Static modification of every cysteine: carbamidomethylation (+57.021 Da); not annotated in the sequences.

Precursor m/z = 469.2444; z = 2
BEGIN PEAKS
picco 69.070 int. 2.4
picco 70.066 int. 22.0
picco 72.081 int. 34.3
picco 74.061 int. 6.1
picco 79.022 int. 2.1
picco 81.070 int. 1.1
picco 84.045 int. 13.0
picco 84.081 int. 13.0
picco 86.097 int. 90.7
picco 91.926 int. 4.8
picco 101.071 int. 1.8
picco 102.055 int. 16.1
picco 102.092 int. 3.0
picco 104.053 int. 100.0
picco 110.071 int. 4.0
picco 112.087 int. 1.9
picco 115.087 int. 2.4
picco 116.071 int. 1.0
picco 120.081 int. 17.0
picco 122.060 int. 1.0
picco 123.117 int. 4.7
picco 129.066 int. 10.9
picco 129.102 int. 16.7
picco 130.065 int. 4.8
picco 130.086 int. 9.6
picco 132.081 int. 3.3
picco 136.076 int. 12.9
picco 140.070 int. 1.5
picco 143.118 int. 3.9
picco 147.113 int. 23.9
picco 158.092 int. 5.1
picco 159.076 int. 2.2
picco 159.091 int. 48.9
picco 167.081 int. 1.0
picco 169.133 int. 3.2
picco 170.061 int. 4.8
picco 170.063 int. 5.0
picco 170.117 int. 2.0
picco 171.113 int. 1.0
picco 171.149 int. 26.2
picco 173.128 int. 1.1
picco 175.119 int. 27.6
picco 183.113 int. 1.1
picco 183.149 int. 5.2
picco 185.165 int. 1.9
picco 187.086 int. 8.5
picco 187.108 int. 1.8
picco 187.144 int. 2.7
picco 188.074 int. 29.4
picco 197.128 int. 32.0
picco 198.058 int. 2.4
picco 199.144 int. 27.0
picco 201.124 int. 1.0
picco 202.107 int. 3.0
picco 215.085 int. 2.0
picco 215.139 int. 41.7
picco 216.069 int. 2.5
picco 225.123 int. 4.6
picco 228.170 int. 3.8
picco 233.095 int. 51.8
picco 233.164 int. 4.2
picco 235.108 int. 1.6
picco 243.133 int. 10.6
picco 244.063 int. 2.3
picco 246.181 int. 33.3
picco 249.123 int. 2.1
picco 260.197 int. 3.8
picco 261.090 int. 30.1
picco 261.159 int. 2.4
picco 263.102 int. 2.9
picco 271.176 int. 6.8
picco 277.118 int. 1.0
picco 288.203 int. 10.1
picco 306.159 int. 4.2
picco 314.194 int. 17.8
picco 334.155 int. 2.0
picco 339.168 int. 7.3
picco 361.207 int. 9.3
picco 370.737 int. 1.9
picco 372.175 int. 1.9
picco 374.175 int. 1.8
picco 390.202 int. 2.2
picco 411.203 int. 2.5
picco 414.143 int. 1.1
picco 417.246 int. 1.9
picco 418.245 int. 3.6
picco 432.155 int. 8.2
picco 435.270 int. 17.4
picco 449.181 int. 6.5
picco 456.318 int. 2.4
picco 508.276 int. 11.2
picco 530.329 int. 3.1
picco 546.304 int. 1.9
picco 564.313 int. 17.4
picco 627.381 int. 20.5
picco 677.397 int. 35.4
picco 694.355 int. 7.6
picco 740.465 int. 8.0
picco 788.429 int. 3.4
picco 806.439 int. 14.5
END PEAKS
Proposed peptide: MELEFLR
ID confidence: 99%
Modifications: none | Molecular formula: C42H68N10O12S | Intensity explained: 42% | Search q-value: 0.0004 | From protein: Amidohydrolase subfamily (COPRO5265_1347, B5YA51) | Location: 1-7 | Measured neutral mass: 936.474 Da
Assigned peaks:
| m/z | ion |
|---|---|
| 84.045 | Imm-E-H2O |
| 86.097 | Imm-L/I |
| 102.055 | Imm-E |
| 104.053 | Imm-M |
| 112.087 | Imm-R-NH3 |
| 120.081 | Imm-F |
| 158.092 | y1-NH3+ |
| 175.119 | y1+ |
| 233.095 | a2+ |
| 261.090 | b2+ |
| 271.176 | y2-NH3+ |
| 288.203 | y2+ |
| 372.175 | internal-ELE |
| 374.175 | b3+ |
| 390.202 | internal-LEF |
| 418.245 | y3-NH3+ |
| 435.270 | y3+ |
| 546.304 | y4-H2O+ |
| 564.313 | y4+ |
| 677.397 | y5+ |
| 788.429 | y6-H2O+ |
| 806.439 | y6+ |
Probable co-eluting peptide: VVLPIELR (2+, m/z 469.81): b2+ 199.144, y3+ 417.246, y4+ 530.329, y5+ 627.381, y6+ 740.465

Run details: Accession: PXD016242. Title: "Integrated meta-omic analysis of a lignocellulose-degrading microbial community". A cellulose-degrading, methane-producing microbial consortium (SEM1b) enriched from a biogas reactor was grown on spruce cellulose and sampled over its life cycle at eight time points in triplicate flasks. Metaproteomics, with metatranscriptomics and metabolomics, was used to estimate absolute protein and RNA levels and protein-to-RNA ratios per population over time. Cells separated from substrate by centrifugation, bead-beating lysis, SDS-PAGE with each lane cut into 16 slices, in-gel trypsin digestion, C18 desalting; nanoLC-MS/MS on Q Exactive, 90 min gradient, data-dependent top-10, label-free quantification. Recorded for this sample: organism: SEM1b microbial consortium (Ruminiclostridium thermocellum, Coprothermobacter proteolyticus, Methanothermobacter thermautotrophicus and others); material: cells from culture; medium: spruce cellulose medium; time: 13 h. enzyme=trypsin. The mass spectrometer used was Q Exactive, with HCD as the fragmentation method.